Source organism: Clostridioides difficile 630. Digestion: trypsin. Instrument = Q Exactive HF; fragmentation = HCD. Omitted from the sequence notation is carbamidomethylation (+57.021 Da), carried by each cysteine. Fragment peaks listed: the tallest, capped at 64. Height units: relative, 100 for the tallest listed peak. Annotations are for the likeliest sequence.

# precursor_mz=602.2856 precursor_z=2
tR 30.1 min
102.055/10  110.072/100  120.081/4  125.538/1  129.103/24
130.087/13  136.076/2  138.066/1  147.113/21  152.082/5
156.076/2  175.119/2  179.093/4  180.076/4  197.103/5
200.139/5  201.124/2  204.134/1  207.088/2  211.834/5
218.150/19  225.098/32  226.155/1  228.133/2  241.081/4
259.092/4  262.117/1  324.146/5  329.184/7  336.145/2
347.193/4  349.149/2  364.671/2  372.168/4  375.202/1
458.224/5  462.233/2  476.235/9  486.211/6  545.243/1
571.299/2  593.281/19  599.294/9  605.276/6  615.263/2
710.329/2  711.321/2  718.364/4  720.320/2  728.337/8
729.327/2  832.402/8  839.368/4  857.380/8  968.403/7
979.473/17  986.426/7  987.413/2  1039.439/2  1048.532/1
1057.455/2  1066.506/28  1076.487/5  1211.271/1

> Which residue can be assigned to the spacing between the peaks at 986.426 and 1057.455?
Between the peaks lies a gap of 71.029, matching alanine (A), for which the residue mass is 71.037.

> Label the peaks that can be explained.
  147.113 y1 +K
  218.150 y2 +A
  347.193 y3 +E
  476.235 y4 +E
  605.276 y5 +E
  718.364 y6 +L
  832.402 y7 +N
  979.473 y8 +F
  1066.506 y9 +S
  225.098 b2 +HS
  372.168 b3 +F
  486.211 b4 +N
  599.294 b5 +L
  728.337 b6 +E
  364.671 b6²⁺
  857.380 b7 +E
  986.426 b8 +E
  1057.455 b9 +A
  129.103 y1-H2O
  130.087 y1-NH3
  200.139 y2-H2O
  201.124 y2-NH3
  329.184 y3-H2O
  458.224 y4-H2O
  207.088 b2-H2O
  710.329 b6-H2O
  839.368 b7-H2O
  968.403 b8-H2O
  197.103 a2
  571.299 a5
  593.281 precursor-H2O²⁺
  228.133 int. NL
  241.081 int. EE-H2O
  259.092 int. EE
  262.117 int. FN
  349.149 int. SFN
  375.202 int. FNL
  462.233 int. SFNL
  102.055 Imm-E
  110.072 Imm-H
  120.081 Imm-F

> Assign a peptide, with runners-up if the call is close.
HSFNLEEEAK
ID confidence: 99%

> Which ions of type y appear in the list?
y1, y2, y3, y4, y5, y6, y7, y8 and y9.

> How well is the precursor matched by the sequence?
Theory gives m/z 602.2857; the error is then -0.1 ppm.